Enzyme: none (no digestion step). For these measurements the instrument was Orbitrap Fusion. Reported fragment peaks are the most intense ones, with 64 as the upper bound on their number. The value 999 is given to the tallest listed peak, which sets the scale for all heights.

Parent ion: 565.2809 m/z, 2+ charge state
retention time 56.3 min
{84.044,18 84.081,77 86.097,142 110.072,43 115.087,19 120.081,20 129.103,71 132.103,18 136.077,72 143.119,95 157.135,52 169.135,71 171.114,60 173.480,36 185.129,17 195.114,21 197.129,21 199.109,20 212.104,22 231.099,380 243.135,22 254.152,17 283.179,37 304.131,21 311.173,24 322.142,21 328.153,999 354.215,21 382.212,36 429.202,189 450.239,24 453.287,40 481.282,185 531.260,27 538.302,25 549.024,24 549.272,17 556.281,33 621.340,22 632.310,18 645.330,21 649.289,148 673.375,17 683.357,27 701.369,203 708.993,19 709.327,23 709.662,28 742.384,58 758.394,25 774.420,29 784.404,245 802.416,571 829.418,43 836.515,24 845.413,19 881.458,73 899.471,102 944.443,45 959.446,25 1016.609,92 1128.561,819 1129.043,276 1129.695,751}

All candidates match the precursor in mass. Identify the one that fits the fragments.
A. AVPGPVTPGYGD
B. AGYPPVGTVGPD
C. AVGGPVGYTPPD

Selected: C, AVGGPVGYTPPD.

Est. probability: 99%
Interpreted peaks: y2 (231.099), y3 (328.153), y4 (429.202), y6 (649.289), y8 (845.413), y10 (959.446), b2 (171.114), b5 (382.212), b6 (481.282), b7 (538.302), b8 (701.369), b9 (802.416), b10 (899.471), b8-H2O (683.357), b9-H2O (784.404), b10-H2O (881.458), a2 (143.119), a5 (354.215), a6 (453.287), a8 (673.375), a9 (774.420), parent-H2O^2 (556.281), internal PV-CO (169.135), internal PP (195.114), internal PV (197.129), internal TP (199.109), internal GGP (212.104), internal GPV (254.152), internal GYT-H2O (304.131), internal VGGP (311.173), internal GYT (322.142), Imm-Y (136.077)